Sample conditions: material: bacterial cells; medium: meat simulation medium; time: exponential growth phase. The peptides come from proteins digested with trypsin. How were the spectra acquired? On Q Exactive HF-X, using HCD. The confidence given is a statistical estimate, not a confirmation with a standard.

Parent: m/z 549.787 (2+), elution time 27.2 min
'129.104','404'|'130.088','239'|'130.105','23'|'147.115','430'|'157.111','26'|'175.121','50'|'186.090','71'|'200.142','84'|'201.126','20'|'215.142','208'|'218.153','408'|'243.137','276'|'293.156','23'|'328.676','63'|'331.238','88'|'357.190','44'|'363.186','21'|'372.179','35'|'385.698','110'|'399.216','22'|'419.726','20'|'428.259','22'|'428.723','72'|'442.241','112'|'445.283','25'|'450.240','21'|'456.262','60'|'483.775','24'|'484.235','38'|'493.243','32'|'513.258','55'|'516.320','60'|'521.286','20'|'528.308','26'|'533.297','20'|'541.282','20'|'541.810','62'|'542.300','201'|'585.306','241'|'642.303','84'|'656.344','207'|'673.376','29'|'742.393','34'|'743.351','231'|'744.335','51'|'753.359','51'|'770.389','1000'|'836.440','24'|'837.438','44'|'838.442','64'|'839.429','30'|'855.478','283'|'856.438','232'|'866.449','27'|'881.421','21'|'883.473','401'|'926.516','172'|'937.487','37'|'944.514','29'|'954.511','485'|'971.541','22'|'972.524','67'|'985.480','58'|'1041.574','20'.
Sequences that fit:
1. IEITENSHR (firm, 99%)
Mods: none | Explained intensity: 19% | Bond coverage: 7 of 8 | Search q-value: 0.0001 | Taxon: Leuconostoc gelidum | Order not shown by the fragments: S7-H8
Ions assigned: y1-H2O (157.111) | y1 (175.121) | a2 (215.142) | b2 (243.137) | y6++ (372.179) | y3 (399.216) | y7++ (428.723) | y8-H2O++ (484.235) | y8++ (493.243) | y4 (513.258) | y5 (642.303) | y6 (743.351) | y7 (856.438) | y8 (985.480)